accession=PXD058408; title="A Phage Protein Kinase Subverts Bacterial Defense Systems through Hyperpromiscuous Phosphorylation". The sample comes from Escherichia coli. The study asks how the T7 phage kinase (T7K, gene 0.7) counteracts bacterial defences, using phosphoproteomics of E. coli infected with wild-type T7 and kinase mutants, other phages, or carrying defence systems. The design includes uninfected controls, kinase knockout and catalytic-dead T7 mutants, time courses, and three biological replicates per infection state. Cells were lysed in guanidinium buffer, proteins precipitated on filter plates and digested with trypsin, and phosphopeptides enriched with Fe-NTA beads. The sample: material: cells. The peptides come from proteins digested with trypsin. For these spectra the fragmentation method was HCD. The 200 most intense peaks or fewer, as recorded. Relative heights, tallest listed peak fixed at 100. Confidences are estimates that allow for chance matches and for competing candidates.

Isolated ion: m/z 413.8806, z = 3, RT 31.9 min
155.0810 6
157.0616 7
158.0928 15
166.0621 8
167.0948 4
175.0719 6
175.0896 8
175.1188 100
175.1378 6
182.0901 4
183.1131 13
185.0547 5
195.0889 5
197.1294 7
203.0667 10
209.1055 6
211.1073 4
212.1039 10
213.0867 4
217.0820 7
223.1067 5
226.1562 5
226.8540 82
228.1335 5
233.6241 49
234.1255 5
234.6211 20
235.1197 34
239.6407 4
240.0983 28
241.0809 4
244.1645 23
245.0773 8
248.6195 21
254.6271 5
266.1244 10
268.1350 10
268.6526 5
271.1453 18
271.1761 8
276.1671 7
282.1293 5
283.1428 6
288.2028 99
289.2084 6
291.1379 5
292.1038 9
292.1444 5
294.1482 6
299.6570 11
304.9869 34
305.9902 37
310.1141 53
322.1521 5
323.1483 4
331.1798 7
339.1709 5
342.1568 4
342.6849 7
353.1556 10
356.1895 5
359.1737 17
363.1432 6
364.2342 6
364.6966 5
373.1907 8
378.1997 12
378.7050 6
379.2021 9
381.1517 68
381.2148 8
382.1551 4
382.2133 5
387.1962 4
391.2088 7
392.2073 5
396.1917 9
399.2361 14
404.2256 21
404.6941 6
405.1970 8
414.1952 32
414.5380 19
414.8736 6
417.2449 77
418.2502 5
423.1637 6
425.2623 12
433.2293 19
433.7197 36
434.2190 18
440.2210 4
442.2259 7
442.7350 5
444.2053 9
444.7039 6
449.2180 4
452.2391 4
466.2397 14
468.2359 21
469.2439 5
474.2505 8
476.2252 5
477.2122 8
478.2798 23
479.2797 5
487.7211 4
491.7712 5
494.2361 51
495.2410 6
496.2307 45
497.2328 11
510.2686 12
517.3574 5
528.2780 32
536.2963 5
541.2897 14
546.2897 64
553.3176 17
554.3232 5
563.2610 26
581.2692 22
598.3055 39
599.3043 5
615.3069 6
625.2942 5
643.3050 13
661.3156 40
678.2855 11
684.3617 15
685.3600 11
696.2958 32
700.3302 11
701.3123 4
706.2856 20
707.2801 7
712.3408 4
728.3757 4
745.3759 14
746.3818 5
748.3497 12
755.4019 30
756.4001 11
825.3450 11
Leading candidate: EQVQAMQHLR
Chance of being right: 0.99
Close rivals: -
PTMs: none; Calculated mass: 1238.6190 Da; Error: +0.8 ppm; Matched intensity: 22%; Bond coverage: 8 of 9; Organism: Escherichia coli
Peak annotations:
m/z 158.0928: y(1)-NH3
m/z 175.1188: y(1)
m/z 240.0983: b(2)-H2O
m/z 241.0809: b(2)-NH3
m/z 268.6526: y(4)-NH3++
m/z 271.1761: y(2)-NH3
m/z 288.2028: y(2)
m/z 289.2084: y(2) M+1
m/z 339.1709: b(3)-H2O
m/z 342.6849: y(5)++
m/z 356.1895: internal QVQ
m/z 378.1997: y(6)++
m/z 378.7050: y(6)++ M+1
m/z 425.2623: y(3)
m/z 433.7197: y(7)-NH3++
m/z 434.2190: y(7)-NH3++ M+1
m/z 442.2259: y(7)++
m/z 491.7712: y(8)++
m/z 536.2963: y(4)-NH3
m/z 553.3176: y(4)
m/z 554.3232: y(4) M+1
m/z 684.3617: y(5)
m/z 685.3600: y(5) M+1
m/z 755.4019: y(6)
m/z 756.4001: y(6) M+1
Probable second peptide in the scan: DGHALSDEEIR, charge 3, m/z 414.53; its peaks: b(3) 310.1141, b(4) 381.1517, y(3) 417.2449, b(5) 494.2361, y(4) 546.2897, b(6) 581.2692, y(5) 661.3156, b(7) 696.2958, y(6) 748.3497